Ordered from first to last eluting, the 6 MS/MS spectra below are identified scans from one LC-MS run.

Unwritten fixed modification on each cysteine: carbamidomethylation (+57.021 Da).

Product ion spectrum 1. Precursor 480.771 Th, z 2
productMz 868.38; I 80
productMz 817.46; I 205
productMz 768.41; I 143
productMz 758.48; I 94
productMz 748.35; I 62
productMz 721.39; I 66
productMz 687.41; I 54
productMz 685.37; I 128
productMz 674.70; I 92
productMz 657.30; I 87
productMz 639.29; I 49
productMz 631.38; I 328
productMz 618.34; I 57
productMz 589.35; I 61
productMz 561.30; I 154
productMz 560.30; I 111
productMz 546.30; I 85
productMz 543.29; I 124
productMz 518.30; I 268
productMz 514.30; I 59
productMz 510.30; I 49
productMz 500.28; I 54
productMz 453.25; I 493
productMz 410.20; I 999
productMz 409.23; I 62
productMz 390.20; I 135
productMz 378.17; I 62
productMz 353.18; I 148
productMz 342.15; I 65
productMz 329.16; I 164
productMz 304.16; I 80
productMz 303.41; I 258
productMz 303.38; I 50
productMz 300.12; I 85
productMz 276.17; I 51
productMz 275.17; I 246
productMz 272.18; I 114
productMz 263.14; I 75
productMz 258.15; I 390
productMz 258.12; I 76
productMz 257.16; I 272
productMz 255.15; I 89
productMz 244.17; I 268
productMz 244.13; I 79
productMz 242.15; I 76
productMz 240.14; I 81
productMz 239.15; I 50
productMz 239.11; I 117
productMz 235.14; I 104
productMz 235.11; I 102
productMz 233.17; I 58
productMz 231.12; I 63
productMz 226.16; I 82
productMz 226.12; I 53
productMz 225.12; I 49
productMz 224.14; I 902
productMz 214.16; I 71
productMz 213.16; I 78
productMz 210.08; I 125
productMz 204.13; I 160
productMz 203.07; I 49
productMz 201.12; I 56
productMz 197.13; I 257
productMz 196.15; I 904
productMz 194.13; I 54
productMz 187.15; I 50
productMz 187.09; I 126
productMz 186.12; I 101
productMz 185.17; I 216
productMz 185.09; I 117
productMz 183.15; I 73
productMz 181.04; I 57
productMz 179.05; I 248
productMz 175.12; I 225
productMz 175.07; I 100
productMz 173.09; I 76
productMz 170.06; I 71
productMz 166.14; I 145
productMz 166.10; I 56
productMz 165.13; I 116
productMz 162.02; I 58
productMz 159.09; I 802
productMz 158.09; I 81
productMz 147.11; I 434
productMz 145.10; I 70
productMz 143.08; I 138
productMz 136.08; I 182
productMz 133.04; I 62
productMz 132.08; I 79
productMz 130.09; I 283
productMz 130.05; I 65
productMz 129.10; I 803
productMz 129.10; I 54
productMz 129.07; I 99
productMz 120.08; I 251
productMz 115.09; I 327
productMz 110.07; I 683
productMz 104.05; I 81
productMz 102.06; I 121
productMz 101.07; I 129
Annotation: {"y1 +K": 147.11, "y2 +Q": 275.17, "y3 +D": 390.20, "y4 +K": 518.30, "y5 +L": 631.38, "y6 +W": 817.46, "y6 2+": 409.23, "b2 +AA": 143.08, "b3 +W": 329.16, "b6 +LKD": 685.37, "y1-H2O": 129.10, "y1-NH3": 130.09, "y2-H2O": 257.16, "y2-NH3": 258.15, "y4-H2O": 500.28, "a2": 115.09, "int. WLKD": 543.29, "immonium Q": 101.07, "immonium W": 159.09}
Interpretation: AAWLKDQK isolated at M+1, 0.99
Matched intensity: 32%
From protein: Short-chain specific acyl-CoA dehydrogenase, mitochondrial (Arc42, Q9VDT1)
Residues the ladder does not order: none

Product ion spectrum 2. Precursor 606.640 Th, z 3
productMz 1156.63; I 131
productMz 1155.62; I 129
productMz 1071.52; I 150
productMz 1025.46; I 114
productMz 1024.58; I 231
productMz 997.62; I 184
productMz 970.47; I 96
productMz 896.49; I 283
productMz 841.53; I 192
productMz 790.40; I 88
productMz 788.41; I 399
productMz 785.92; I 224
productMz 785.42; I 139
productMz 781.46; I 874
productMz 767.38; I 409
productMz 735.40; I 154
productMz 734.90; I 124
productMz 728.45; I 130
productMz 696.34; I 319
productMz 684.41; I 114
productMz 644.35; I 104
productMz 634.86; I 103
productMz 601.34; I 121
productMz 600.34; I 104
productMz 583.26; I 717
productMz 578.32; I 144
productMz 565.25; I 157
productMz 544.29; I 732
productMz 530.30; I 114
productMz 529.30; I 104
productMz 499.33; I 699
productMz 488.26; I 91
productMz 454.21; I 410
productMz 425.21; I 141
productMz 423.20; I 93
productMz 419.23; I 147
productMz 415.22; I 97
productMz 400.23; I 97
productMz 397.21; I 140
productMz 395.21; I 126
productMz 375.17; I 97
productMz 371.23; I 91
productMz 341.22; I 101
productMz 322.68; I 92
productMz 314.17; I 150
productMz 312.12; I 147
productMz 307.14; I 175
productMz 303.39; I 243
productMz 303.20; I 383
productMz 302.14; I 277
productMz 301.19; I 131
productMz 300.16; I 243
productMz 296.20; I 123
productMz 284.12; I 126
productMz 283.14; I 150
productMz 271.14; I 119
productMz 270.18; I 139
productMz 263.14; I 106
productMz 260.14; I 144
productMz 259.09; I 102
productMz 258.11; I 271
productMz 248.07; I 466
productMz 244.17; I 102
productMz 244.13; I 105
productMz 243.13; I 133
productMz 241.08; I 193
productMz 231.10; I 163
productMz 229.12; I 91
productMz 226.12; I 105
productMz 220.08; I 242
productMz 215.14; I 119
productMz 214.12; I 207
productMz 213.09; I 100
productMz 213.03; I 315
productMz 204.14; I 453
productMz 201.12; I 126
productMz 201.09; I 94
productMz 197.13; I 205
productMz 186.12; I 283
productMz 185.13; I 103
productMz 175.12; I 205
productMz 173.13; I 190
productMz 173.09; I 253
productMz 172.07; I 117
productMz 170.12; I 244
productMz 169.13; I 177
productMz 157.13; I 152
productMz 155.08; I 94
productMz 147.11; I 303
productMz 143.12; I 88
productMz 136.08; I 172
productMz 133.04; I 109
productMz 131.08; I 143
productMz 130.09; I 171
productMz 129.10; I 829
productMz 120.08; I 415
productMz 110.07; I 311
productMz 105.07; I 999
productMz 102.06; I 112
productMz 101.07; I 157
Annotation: {"y1 +K": 147.11, "y2 +G": 204.14, "y3 +V": 303.20, "y5 +PV": 499.33, "y7 +GQ": 684.41, "y8 +P": 781.46, "y9 +D": 896.49, "y10 +K": 1024.58, "y11 +M": 1155.62, "y11 2+": 578.32, "y12 2+ +I": 634.86, "y14 2+ +AE": 734.90, "y15 2+ +T": 785.42, "b2 +SC": 248.07, "y1-H2O": 129.10, "y1-NH3": 130.09, "y2-H2O": 186.12, "a2": 220.08, "int. PGQ": 283.14, "int. TAE-H2O": 284.12, "int. PVV": 296.20, "int. TAE": 302.14, "int. AEI": 314.17, "int. MKD": 375.17, "int. TAEI": 415.22, "int. IMKD": 488.26, "immonium Q": 101.07, "immonium E": 102.06, "immonium C(cam)": 133.04, "y14 2+ 13C": 735.40, "y15 2+ 13C": 785.92, "y11 13C": 1156.63}
Interpretation: SCTAEIMKDPGQPVVGK isolated at M+1, 0.99
Matched intensity: 38%
From protein: Sphingosine-1-phosphate lyase (Sply, Q9V7Y2)
Residues the ladder does not order: S1-C2, A4-E5, G11-Q12, P13-V14

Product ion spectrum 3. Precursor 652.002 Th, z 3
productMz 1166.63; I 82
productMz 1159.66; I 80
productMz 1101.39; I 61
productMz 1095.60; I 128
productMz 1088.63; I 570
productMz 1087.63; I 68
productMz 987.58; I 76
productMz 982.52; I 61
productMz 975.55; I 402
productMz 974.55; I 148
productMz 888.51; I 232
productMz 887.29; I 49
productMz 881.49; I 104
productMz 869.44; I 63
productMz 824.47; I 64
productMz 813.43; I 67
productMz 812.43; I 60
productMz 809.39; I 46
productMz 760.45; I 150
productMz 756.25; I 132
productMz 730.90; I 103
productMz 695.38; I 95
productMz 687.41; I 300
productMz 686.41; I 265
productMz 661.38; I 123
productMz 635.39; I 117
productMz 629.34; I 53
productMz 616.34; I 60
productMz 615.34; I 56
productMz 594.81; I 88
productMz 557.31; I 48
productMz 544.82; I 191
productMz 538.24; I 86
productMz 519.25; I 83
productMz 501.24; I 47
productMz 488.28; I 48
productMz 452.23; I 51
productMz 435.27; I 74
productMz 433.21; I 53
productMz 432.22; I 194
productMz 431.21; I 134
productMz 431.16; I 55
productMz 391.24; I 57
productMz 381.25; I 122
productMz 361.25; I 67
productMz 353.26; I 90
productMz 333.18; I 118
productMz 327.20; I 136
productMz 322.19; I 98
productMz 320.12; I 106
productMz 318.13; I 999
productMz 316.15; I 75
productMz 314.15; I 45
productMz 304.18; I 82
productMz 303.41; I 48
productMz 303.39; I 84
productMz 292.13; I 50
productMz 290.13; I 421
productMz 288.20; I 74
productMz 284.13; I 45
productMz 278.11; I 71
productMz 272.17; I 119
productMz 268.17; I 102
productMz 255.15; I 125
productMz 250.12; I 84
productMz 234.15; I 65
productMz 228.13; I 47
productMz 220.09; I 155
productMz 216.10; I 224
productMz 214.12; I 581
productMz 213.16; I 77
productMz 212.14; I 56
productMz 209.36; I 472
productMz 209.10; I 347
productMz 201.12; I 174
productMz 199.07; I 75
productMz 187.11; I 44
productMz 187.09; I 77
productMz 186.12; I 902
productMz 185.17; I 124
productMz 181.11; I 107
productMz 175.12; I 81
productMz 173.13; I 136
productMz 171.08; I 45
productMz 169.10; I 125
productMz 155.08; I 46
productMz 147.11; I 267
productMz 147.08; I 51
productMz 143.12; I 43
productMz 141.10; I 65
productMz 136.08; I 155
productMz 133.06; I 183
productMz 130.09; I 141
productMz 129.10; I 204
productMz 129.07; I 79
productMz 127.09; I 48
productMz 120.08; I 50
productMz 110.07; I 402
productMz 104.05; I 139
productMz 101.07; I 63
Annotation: {"y1 +K": 147.11, "y3 +PF": 391.24, "y5 +NR": 661.38, "y6 +V": 760.45, "y7 +Q": 888.51, "y8 +V": 987.58, "y9 +T": 1088.63, "y9 2+": 544.82, "y10 +A": 1159.66, "y12 2+ +TE": 695.38, "y13 2+ +A": 730.90, "y14 2+ +Y": 812.43, "b2 +TN": 216.10, "y1-H2O": 129.10, "y1-NH3": 130.09, "b2-NH3": 199.07, "immonium Q": 101.07, "immonium F": 120.08, "immonium Y": 136.08}
Interpretation: TNNYATEATVQVNRPFK isolated at M+1, 0.98
Matched intensity: 21%
From protein: Pyruvate dehydrogenase E1 component subunit alpha (Pdha1, Q7KVX1)
Residues the ladder does not order: T1-N2, T6-E7, N13-R14, P15-F16

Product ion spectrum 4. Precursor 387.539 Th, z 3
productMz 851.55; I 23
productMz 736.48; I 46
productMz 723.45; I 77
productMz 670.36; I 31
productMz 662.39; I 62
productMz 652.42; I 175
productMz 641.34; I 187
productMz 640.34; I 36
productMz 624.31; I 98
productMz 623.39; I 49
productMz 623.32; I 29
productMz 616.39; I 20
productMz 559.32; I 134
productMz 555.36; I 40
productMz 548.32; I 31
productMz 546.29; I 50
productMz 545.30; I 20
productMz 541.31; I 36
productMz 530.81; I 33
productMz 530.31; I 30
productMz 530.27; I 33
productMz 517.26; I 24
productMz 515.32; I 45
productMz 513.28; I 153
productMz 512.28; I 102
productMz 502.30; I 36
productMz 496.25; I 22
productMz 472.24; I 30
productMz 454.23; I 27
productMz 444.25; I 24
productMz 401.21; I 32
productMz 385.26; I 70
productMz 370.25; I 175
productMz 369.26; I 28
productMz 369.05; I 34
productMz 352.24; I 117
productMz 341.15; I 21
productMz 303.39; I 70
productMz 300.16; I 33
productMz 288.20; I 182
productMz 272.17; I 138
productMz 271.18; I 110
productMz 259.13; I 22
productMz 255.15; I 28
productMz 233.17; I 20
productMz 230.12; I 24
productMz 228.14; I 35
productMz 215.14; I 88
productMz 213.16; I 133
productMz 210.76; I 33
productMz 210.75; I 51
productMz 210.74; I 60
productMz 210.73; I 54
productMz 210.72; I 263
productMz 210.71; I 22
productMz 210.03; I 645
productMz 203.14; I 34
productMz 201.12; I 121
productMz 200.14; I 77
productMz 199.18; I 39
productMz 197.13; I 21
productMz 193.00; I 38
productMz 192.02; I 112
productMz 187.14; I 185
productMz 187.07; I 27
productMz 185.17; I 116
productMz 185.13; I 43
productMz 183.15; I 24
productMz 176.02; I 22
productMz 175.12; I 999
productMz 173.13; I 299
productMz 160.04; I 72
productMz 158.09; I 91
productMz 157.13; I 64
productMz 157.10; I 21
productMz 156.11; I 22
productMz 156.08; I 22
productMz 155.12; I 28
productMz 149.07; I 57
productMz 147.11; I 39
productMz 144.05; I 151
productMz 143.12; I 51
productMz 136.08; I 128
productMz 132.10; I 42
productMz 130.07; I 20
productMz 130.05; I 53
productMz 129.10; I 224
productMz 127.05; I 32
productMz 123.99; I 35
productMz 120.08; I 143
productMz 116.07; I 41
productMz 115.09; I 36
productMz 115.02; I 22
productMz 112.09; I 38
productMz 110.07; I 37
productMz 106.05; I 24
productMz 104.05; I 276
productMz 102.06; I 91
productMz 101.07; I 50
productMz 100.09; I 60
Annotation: {"y1 +R": 175.12, "y2 +L": 288.20, "y4 +DV": 502.30, "y5 +G": 559.32, "b2 +TL": 215.14, "b4 +AD": 401.21, "b5 +A": 472.24, "y1-NH3": 158.09, "y2-NH3": 271.18, "y3-H2O": 369.26, "y3-NH3": 370.25, "y5-H2O": 541.31, "b2-H2O": 197.13, "b5-H2O": 454.23, "a2": 187.14, "a5": 444.25, "int. LAD": 300.16, "immonium E": 102.06, "immonium R-NH3": 112.09}
Interpretation: TLADAEGDVLR isolated at M+1, 0.99
Matched intensity: 28%
Residues the ladder does not order: T1-L2, A3-D4, D8-V9

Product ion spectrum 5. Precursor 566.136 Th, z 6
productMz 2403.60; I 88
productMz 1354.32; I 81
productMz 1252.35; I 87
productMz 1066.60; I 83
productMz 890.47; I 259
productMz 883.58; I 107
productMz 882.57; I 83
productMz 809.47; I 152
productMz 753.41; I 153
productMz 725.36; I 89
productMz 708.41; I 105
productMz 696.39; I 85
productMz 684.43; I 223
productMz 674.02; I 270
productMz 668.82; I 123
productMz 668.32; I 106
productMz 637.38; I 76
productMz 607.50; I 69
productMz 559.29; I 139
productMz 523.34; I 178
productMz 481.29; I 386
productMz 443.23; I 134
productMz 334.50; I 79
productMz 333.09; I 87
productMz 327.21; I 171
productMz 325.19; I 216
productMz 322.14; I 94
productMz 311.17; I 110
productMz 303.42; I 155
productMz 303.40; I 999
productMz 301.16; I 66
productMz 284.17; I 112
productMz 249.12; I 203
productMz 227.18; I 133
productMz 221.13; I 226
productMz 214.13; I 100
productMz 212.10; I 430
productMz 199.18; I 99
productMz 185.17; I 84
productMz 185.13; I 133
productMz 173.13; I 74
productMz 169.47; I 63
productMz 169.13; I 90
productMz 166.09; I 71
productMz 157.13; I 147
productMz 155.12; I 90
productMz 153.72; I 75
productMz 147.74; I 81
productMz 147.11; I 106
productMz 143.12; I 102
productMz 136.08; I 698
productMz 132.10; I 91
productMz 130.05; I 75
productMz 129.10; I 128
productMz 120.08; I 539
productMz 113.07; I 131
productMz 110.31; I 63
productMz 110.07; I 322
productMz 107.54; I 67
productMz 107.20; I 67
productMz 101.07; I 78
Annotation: {"y1 +K": 147.11, "y2 +H": 284.17, "y6": 696.39, "y7 +G": 753.41, "y8 +H": 890.47, "y12 2+": 668.32, "b2 +GR": 214.13, "b3 +I": 327.21, "b5 +PV": 523.34, "b6 +N": 637.38, "b7 +A": 708.41, "b8 +T": 809.47, "y1-H2O": 129.10, "int. PVN": 311.17, "int. PNI": 325.19, "int. GDC": 333.09, "int. PNIYA": 559.29, "immonium Q": 101.07, "immonium H": 110.07, "immonium F": 120.08, "immonium Y": 136.08, "y12 2+ 13C": 668.82}
Interpretation: GRIPVNATFQTVVPNIYAIGDCIHGPMLAHK isolated at M+2, 0.85; else another sequence or form, 0.15
Matched intensity: 42%
From protein: Dihydrolipoyl dehydrogenase (Dld, Q9VVL7)
Residues the ladder does not order: G1-R2, P4-V5, F9-I19, G20-I23, P26-A29

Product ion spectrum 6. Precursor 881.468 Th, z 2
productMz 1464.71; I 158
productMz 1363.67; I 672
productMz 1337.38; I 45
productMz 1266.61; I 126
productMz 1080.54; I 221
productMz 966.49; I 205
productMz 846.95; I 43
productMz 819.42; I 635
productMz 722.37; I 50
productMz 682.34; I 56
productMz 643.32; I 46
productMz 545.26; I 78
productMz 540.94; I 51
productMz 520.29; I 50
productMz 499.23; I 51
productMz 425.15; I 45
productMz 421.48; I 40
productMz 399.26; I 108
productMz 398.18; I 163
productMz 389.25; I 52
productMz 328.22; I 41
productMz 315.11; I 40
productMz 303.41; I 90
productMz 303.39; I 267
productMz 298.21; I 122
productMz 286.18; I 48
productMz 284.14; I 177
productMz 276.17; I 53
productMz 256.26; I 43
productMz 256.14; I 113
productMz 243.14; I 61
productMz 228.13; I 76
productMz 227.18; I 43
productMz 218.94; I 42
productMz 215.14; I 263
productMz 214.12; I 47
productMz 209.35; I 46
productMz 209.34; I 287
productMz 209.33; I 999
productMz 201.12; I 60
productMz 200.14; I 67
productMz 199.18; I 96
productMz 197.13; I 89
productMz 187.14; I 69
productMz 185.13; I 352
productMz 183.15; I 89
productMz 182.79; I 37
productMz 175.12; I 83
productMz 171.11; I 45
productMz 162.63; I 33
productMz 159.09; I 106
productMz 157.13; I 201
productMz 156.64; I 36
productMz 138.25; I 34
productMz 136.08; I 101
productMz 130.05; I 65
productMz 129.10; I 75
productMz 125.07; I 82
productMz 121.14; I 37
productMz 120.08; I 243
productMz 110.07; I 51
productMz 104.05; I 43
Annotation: {"y1 +R": 175.12, "y2 +T": 276.17, "y3 +I": 389.25, "y4 +M": 520.29, "y6 +MA": 722.37, "y7 +P": 819.42, "y8 +F": 966.49, "y9 +N": 1080.54, "y10 +W": 1266.61, "y11 +P": 1363.67, "y11 2+": 682.34, "y12 +T": 1464.71, "b2 +AL": 185.13, "b3 +I": 298.21, "b4 +T": 399.26, "a2": 157.13, "int. IT-CO": 187.14, "int. IT-H2O": 197.13, "int. LI-CO": 199.18, "int. IT": 215.14, "int. LI": 227.18, "int. PW-CO": 256.14, "int. PW": 284.14, "int. LIT": 328.22, "int. PWN": 398.18, "int. TPWN": 499.23, "int. PWNF": 545.26, "immonium M": 104.05, "immonium F": 120.08, "immonium W": 159.09}
Interpretation: ALITPWNFPMAMITR, 0.99
Matched intensity: 60%
From protein: Succinate-semialdehyde dehydrogenase (Ssadh, Q9VBP6)
Cleavage: one end was not made by the enzyme
Residues the ladder does not order: A1-L2, M10-A11

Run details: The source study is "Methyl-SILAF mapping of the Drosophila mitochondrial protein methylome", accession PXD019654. The analysed material came from Drosophila melanogaster. Proteins were digested with trypsin. MS/MS fragmentation: HCD.